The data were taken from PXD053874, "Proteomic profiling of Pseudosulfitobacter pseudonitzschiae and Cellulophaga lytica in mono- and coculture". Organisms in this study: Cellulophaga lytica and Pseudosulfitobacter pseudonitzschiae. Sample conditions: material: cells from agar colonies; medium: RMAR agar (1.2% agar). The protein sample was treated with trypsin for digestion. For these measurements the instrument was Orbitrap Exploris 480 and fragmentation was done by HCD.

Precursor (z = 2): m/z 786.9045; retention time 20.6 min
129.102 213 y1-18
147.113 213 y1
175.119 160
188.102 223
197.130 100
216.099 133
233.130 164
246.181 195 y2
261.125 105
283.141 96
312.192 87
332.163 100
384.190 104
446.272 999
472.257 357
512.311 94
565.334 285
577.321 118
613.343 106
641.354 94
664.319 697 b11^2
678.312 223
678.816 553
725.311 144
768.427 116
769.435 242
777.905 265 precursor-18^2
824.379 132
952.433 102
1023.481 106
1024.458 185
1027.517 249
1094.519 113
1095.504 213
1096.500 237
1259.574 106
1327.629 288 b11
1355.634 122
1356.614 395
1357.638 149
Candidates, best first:
  ILDRDHYGLEDVK, tentative, 60%
  something unlisted, tentative, 40%